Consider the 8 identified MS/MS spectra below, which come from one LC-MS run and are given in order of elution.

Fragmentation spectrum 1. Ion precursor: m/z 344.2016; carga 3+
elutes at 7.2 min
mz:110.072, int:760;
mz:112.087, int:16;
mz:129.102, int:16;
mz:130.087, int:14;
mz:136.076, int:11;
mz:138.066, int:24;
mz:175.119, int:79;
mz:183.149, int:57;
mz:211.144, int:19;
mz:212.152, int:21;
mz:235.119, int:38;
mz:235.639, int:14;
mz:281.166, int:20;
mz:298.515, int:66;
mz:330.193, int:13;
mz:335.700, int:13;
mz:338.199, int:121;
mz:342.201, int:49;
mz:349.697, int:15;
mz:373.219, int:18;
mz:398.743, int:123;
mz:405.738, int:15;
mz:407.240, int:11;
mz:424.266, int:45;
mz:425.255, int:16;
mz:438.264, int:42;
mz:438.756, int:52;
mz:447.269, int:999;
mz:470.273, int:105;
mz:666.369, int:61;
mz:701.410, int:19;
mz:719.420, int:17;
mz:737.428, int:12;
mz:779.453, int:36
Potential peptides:
  HPLGRPPTR (high)
PTMs: none
Backbone bonds with an ion: 6 of 8
Observed mass: 1029.583 Da
Residues whose order the peaks leave open: G4-R5, P7-T8
Ion assignments:
110.072: imm H
112.087: imm R-NH3
175.119: y1
183.149: int(PL-CO)
211.144: int(PL)
235.119: b2
235.639: y4^2
281.166: b5^2
298.515: y8^3
330.193: b3-H2O
338.199: prec-H2O^3
342.201: y6^2
373.219: y3
398.743: y7^2
424.266: int(PLGR)
438.264: y8-H2O^2
438.756: y8-NH3^2
447.269: y8^2
470.273: y4
666.369: y6-NH3
779.453: y7-NH3

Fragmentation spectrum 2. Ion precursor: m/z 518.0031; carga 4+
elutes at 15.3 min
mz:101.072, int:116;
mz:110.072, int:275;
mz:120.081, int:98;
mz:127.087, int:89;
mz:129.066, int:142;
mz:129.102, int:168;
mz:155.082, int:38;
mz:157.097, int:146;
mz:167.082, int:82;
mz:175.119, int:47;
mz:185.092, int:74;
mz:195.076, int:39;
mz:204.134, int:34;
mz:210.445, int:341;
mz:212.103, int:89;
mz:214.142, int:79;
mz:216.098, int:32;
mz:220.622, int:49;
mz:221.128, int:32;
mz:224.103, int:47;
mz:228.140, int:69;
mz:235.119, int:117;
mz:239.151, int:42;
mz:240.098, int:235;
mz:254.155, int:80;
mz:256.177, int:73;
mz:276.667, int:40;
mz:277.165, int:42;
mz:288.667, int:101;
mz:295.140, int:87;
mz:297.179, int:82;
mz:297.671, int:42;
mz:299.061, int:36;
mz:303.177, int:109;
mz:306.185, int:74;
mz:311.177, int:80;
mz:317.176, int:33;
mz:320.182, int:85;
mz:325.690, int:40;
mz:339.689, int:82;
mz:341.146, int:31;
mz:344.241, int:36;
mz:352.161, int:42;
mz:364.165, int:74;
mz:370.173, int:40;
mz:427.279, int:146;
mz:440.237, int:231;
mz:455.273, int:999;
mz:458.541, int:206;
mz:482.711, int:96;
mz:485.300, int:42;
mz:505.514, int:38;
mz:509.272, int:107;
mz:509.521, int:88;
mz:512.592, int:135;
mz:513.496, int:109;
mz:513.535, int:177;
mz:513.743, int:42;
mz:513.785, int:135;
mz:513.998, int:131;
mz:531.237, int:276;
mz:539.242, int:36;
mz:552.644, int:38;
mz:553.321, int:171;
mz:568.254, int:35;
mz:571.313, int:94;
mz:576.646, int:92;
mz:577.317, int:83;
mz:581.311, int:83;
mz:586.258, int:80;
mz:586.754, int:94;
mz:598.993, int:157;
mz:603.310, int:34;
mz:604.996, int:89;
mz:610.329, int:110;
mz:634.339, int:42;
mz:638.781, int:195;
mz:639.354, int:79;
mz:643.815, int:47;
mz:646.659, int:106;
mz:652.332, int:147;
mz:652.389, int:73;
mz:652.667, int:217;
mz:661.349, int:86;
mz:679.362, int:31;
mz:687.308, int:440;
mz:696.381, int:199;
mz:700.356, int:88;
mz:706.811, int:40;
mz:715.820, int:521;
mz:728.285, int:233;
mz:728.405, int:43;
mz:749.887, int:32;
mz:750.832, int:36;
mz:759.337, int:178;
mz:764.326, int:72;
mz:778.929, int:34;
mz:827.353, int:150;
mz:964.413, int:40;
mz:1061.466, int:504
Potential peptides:
  VRAQPSGPSQPHVC(cam)GFC(cam)GK (high)
PTMs: carbamidomethylation on C14 and carbamidomethylation on C17
Backbone bonds with an ion: 13 of 18
Observed mass: 2067.983 Da
Residues whose order the peaks leave open: V1-R2, A3-Q4, S9-Q10, G15-F16, G18-K19
Ion assignments:
101.072: imm Q
110.072: imm H
120.081: b2-NH3^2
127.087: int(GP-CO)
129.102: y1-H2O
155.082: int(GP)
157.097: int(PS-CO)
167.082: int(PS-H2O)
185.092: int(PS)
204.134: y2
216.098: int(SQ)
228.140: b4^2
235.119: int(PH)
239.151: b2-NH3
256.177: b2
276.667: b5^2
311.177: b6-H2O^2
320.182: b6^2
339.689: b7-H2O^2
364.165: y3
370.173: int(QPSG)
427.279: a4
455.273: b4
458.541: y12^3
482.711: y8^2
513.496: prec-H2O^4
513.743: prec-NH3^4
531.237: y9^2
568.254: y5
586.754: y10-NH3^2
638.781: y11^2
639.354: b6
687.308: y12^2
696.381: b7
706.811: y13-H2O^2
715.820: y13^2
728.285: y6
759.337: y14^2
827.353: y7
964.413: y8
1061.466: y9

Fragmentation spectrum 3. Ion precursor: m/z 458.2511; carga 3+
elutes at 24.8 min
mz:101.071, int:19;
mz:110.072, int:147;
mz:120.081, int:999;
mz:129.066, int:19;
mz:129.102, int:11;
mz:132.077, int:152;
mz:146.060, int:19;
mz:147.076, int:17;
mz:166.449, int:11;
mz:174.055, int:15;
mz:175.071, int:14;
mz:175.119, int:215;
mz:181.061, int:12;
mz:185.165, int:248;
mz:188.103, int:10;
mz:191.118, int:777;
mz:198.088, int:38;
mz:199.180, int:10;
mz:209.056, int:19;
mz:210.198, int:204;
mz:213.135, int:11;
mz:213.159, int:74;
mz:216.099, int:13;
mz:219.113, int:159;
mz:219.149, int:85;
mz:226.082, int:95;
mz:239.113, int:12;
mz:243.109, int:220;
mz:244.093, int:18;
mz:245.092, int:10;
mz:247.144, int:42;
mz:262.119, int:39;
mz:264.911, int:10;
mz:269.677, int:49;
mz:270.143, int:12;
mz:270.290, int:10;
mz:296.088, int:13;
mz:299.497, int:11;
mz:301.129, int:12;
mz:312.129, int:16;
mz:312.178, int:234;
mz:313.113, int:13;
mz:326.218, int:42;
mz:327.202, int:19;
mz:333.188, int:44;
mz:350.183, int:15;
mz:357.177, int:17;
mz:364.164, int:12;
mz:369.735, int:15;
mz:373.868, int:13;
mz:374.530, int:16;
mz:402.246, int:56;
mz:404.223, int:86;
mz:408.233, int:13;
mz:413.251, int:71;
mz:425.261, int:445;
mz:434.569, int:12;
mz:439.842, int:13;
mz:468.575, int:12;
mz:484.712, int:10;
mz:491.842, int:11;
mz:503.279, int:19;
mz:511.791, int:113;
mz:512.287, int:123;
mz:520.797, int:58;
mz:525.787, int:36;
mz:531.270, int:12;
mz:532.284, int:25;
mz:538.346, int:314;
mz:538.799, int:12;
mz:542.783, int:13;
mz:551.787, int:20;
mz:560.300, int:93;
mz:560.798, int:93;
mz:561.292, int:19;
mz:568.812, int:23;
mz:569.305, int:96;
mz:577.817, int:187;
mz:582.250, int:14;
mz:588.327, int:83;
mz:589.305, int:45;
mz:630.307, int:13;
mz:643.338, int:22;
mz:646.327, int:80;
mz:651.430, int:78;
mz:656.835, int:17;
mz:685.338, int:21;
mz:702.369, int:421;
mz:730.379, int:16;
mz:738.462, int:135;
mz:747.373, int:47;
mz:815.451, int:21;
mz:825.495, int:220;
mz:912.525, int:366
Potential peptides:
  AFNQSSSLIIHR (high)
PTMs: none
Backbone bonds with an ion: 11 of 11
Observed mass: 1371.731 Da
Residues whose order the peaks leave open: none
Ion assignments:
101.071: imm Q
110.072: imm H
120.081: imm F
147.076: int(SS-CO)
175.071: int(SS)
175.119: y1
188.103: int(QS-CO)
191.118: a2
198.088: int(QS-H2O)
213.135: y3^2
216.099: int(QS)
219.113: b2
243.109: int(NQ)
262.119: int(FN)
269.677: y4^2
312.178: y2
326.218: y5^2
369.735: y6^2
408.233: y3-NH3
413.251: y7^2
425.261: y3
434.569: y11^3
511.791: y9-H2O^2
512.287: y9-NH3^2
520.797: y9^2
538.346: y4
568.812: y10-H2O^2
569.305: y10-NH3^2
577.817: y10^2
651.430: y5
738.462: y6
825.495: y7
912.525: y8

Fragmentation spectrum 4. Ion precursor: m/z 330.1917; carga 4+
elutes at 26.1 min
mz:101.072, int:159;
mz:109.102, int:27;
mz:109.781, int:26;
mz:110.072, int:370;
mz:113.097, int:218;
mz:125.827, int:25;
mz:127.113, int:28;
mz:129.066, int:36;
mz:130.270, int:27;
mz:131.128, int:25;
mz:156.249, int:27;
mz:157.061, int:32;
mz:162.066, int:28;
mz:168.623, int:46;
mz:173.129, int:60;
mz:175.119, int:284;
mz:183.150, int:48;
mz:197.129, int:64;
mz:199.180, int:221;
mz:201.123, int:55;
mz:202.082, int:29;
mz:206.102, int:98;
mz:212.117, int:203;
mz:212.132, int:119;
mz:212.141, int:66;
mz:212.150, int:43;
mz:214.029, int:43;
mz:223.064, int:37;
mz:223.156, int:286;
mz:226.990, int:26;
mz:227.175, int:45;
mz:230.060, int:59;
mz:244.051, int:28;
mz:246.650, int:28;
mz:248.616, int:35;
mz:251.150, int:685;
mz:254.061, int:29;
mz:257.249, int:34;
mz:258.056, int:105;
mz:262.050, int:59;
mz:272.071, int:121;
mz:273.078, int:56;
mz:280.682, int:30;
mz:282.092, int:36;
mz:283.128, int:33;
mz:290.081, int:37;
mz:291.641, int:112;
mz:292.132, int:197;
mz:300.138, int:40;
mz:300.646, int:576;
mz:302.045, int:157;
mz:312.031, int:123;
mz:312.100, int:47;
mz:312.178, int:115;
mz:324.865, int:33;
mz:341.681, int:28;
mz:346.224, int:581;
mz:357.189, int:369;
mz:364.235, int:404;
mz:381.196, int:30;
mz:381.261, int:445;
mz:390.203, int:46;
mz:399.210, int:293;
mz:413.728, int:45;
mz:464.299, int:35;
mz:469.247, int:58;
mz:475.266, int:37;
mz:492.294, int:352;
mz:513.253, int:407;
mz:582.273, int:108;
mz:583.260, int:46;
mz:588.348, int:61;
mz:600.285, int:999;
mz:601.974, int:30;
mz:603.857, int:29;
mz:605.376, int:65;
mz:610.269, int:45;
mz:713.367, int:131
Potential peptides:
  HLLQLLSNSHR (high)
PTMs: none
Backbone bonds with an ion: 9 of 10
Observed mass: 1316.738 Da
Residues whose order the peaks leave open: H1-L2
Ion assignments:
101.072: imm Q
110.072: imm H
173.129: int(LS-CO)
175.119: y1
199.180: int(LL-CO)
201.123: int(LS)
202.082: int(SN)
223.156: a2
227.175: int(LL)
246.650: b4^2
248.616: y4-NH3^2
251.150: b2
291.641: y5-H2O^2
292.132: y5-NH3^2
300.646: y5^2
312.178: y2
346.224: b3-H2O
357.189: y6^2
364.235: b3
381.196: y3-H2O
399.210: y3
413.728: y7^2
464.299: a4
469.247: y8-NH3^2
475.266: b4-NH3
492.294: b4
513.253: y4
582.273: y5-H2O
583.260: y5-NH3
588.348: b5-NH3
600.285: y5
605.376: b5
713.367: y6

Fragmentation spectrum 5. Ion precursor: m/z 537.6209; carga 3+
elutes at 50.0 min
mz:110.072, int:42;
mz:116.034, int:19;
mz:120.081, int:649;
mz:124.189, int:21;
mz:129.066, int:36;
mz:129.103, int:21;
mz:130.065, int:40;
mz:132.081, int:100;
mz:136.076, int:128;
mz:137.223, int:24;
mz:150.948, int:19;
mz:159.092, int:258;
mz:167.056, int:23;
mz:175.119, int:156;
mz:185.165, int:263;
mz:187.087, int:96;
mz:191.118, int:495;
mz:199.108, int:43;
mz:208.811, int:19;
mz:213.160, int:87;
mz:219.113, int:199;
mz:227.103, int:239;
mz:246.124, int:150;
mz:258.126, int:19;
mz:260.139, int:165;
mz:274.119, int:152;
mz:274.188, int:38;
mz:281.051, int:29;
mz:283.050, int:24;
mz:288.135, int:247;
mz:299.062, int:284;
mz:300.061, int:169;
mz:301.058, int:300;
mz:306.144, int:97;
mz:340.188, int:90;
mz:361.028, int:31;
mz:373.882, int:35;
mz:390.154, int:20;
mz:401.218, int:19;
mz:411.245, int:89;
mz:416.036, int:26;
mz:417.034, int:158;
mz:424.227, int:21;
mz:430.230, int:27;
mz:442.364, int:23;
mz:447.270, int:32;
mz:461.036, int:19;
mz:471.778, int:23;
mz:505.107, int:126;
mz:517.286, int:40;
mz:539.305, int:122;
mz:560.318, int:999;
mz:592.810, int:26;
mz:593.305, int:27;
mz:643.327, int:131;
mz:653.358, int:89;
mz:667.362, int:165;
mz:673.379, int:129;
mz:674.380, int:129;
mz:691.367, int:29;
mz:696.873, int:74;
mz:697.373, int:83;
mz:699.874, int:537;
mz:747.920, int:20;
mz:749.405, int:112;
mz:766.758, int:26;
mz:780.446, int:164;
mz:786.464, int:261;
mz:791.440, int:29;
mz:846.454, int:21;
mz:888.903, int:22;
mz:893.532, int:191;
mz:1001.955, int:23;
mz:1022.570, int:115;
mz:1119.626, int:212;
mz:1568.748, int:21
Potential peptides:
  AFSWPELLQQHVR (high)
PTMs: none
Backbone bonds with an ion: 11 of 12
Observed mass: 1609.841 Da
Residues whose order the peaks leave open: A1-F2
Ion assignments:
110.072: imm H
120.081: imm F
159.092: imm W
175.119: y1
191.118: a2
199.108: int(PE-CO)
219.113: b2
227.103: int(PE)
246.124: int(SW-CO)
274.119: int(SW)
274.188: y2
288.135: b3-H2O
306.144: b3
340.188: int(PEL)
411.245: y3
447.270: y7^2
539.305: y4
560.318: y9^2
653.358: y10^2
667.362: y5
696.873: y11^2
697.373: y11^2+i
780.446: y6
893.532: y7
1022.570: y8
1119.626: y9

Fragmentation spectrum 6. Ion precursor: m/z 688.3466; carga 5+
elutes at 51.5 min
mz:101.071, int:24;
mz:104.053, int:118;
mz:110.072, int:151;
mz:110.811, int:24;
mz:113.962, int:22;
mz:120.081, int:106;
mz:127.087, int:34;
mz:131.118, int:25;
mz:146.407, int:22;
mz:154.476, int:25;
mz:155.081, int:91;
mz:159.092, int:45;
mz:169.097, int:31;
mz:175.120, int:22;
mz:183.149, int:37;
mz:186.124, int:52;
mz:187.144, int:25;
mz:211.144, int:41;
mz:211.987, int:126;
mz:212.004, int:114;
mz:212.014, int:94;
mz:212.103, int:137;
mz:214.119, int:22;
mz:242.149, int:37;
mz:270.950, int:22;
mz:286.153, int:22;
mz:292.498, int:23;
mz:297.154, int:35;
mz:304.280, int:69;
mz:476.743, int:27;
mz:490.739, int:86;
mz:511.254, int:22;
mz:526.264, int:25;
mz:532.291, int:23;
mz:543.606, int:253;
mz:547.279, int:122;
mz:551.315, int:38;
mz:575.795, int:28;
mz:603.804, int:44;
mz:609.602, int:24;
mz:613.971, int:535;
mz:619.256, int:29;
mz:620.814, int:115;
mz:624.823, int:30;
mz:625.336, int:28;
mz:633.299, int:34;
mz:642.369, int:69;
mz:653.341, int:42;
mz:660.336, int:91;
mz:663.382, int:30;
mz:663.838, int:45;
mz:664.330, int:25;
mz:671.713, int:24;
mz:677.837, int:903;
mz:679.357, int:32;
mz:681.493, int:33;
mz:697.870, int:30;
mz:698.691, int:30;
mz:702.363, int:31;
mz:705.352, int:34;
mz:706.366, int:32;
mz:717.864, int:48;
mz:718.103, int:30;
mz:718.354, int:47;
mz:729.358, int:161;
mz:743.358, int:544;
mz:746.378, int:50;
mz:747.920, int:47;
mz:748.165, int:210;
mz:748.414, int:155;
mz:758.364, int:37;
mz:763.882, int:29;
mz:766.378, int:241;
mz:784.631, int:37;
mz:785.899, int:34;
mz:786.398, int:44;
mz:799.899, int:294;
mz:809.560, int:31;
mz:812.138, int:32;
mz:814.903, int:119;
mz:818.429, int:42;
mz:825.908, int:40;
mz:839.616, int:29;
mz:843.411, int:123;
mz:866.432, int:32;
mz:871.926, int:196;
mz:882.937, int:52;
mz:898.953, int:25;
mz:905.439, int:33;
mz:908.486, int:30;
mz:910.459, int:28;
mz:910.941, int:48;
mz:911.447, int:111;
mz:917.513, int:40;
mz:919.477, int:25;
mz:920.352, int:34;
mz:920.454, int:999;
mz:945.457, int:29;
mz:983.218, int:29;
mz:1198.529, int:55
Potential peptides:
  WDRGTNHLLFNMLPGGPPDYNTALDVPRDR (fairly high)
PTMs: none
Backbone bonds with an ion: 13 of 29
Observed mass: 3436.697 Da
Residues whose order the peaks leave open: W1-L8, P18-D19, Y20-D25, V26-D29
Ion assignments:
104.053: imm M
110.072: imm H
120.081: imm F
127.087: int(PG-CO)
155.081: int(PG)
159.092: imm W
175.120: y1
183.149: int(LP-CO)
211.144: int(LP)
212.103: int(PGG)
490.739: b8^2
511.254: y13^3
543.606: y14^3
547.279: b9^2
613.971: y17^3
620.814: b10^2
625.336: y5-NH3
642.369: y5
660.336: y11^2
677.837: b11^2
743.358: b12^2
766.378: y13^2
799.899: b13^2
814.903: y14^2
843.411: y15^2
871.926: y16^2
905.439: b16^2
911.447: y17-H2O^2
920.454: y17^2
945.457: b17-NH3^2

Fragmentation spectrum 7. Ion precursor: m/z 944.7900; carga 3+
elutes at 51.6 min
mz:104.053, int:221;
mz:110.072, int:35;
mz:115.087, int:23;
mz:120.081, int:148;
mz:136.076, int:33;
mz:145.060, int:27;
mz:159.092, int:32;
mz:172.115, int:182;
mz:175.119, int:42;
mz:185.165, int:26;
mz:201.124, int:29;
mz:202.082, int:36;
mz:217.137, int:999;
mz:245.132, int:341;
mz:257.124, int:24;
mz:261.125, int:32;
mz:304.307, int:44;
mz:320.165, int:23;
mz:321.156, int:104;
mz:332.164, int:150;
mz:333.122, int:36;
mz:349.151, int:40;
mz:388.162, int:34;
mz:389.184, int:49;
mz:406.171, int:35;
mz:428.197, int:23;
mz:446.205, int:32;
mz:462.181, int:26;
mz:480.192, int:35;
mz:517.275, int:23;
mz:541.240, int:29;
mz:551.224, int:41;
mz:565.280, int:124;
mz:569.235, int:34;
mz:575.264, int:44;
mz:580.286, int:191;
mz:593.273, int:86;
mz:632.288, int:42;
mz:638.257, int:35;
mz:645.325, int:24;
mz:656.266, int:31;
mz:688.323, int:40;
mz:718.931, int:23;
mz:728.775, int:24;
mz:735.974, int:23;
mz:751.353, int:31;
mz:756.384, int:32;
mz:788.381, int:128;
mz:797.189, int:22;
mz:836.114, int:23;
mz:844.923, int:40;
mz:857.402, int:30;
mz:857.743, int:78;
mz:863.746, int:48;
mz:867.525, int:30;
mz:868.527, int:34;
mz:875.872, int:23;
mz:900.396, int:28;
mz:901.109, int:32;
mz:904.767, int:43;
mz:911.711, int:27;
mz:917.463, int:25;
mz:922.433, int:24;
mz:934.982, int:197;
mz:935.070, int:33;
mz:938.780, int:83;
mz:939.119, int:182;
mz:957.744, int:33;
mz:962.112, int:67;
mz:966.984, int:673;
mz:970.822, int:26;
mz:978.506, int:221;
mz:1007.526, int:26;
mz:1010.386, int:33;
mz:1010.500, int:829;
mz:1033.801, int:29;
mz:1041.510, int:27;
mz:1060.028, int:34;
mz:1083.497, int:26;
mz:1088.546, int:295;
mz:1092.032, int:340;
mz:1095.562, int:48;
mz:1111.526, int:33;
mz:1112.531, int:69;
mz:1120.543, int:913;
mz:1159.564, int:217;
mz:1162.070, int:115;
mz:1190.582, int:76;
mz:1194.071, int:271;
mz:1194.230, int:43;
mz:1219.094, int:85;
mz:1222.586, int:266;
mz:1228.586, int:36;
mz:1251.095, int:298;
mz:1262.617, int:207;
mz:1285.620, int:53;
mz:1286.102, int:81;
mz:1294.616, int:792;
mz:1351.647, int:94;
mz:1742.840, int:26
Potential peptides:
  MLSGGFGYSPFLSITDGNM(ox)PGTRPASR (high)
PTMs: oxidation on M19
Backbone bonds with an ion: 15 of 26
Observed mass: 2831.348 Da
Residues whose order the peaks leave open: P10-F11, S13-I14, T15-D16, G17-A25
Ion assignments:
104.053: imm M
120.081: imm F
136.076: imm Y
145.060: int(SG)
175.119: y1
201.124: int(LS)
202.082: int(SGG)
217.137: a2
245.132: b2
332.164: b3
349.151: int(SGGF)
389.184: b4
428.197: b5-H2O
446.205: b5
565.280: a6
575.264: b6-H2O
580.286: y11^2
593.273: b6
632.288: b7-H2O
688.323: y13^2
756.384: y15-CH4SO^2
788.381: y15^2
844.923: y16^2
900.396: b9
901.109: y26^3
934.982: y18-CH4SO^2
938.780: prec-H2O^3
939.119: prec-NH3^3
966.984: y18^2
978.506: y19-CH4SO^2
1010.500: y19^2
1060.028: y20-CH4SO^2
1088.546: y21-CH4SO^2
1092.032: y20^2
1095.562: y11-CH4SO
1120.543: y21^2
1159.564: y11
1162.070: y22-CH4SO^2
1190.582: y23-CH4SO^2
1194.071: y22^2
1219.094: y24-CH4SO^2
1222.586: y23^2
1251.095: y24^2
1262.617: y25-CH4SO^2
1285.620: y25-H2O^2
1286.102: b25^2
1294.616: y25^2

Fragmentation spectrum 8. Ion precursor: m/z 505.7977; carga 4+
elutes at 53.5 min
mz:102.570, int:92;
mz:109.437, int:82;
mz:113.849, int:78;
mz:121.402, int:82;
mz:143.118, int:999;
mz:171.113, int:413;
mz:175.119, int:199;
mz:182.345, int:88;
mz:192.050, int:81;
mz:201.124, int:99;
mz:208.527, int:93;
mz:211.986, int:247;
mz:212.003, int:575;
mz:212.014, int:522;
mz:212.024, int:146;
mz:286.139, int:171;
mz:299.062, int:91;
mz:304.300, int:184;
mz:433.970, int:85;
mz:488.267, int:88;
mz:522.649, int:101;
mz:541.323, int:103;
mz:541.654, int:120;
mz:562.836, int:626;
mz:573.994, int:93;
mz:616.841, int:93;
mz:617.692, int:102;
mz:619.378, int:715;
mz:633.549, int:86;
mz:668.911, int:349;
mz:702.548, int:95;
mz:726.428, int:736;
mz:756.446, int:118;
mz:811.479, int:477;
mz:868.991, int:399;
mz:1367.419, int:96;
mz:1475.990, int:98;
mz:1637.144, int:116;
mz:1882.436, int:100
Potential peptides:
  AVLDGLDVLLAQEVRPRR (fairly high)
PTMs: none
Backbone bonds with an ion: 8 of 17
Observed mass: 2019.162 Da
Residues whose order the peaks leave open: A1-V2, G5-L6, L10-R17
Ion assignments:
143.118: a2
171.113: b2
175.119: y1
286.139: int(LDG)
541.323: y14^3
541.654: y14^3+i
562.836: y9^2
619.378: y10^2
668.911: y11^2
726.428: y12^2
811.479: y14^2
868.991: y15^2

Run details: Sample species: Homo sapiens. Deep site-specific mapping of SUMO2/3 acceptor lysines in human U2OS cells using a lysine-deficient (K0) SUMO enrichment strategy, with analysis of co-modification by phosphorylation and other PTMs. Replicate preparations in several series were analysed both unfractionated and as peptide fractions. Sample conditions: strain: U2OS; material: cells; method: Q Exactive HF; fraction: F6. Digestion protease: trypsin. Fragment ions were generated by HCD.